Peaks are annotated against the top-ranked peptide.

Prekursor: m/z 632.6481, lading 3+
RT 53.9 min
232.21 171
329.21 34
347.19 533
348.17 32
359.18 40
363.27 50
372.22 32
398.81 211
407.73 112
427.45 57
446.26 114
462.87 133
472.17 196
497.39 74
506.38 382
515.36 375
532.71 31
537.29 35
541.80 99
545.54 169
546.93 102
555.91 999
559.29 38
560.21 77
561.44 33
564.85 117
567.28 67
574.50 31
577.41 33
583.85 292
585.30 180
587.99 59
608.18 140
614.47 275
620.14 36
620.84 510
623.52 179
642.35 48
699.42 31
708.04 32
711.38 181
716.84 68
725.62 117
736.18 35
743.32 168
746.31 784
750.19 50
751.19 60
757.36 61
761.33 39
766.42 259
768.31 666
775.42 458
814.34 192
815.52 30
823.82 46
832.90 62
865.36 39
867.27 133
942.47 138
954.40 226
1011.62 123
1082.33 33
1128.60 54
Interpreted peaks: {"y2 +GR": 232.21, "y3 +D": 347.19, "y4 +V": 446.26, "y5 +N": 560.21, "y6 +C(triox)": 711.38, "y7 +G": 768.31, "y8 +V": 867.27, "y9 +S": 954.40, "y10 +Q": 1082.33, "y10 2+": 541.80, "y11 2+ +A": 577.41, "b1 +(tmt)-E": 359.18, "b2 +I": 472.17, "b3 +L": 585.30, "b4 +G": 642.35, "b5 +T": 743.32, "b6 +A": 814.34, "b6 2+": 407.73, "b7 +Q": 942.47, "b8 2+ +S": 515.36, "b9 +V": 1128.60, "b9 2+": 564.85, "b13 2+": 775.42, "b14 2+ +D": 832.90, "y7-H2O": 750.19, "y7-NH3": 751.19, "b3-H2O": 567.28, "b8-H2O 2+": 506.38, "b9-H2O 2+": 555.91, "b12-H2O 2+": 716.84, "b13-H2O 2+": 766.42, "b14-H2O 2+": 823.82, "b6 isotope": 815.52}
Proposed peptide: (tmt)-EILGTAQSVGC(triox)NVDGR
Confidence: 85%
Modified residues: a TMT 6/10/11-plex tag on the N-terminus and trioxidation on C11 | Precursor mass error: -1.7 ppm | Share of listed intensity explained: 63% | Cleavages seen: 14 of 15 | Protein match: Large ribosomal subunit protein uL11 (RPL12, P30050) | Location: 131-146 | Measured neutral mass: 1894.922 Da

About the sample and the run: The sample derives from Homo sapiens. Sample details: strain: HEK293T; material: cells; extract: phosphopeptide enrichment (Fe-NTA); fraction: 5. Proteins were digested with trypsin. Instrument = Orbitrap Fusion Lumos; fragmentation = CID. Fragment tolerance: 0.5 m/z.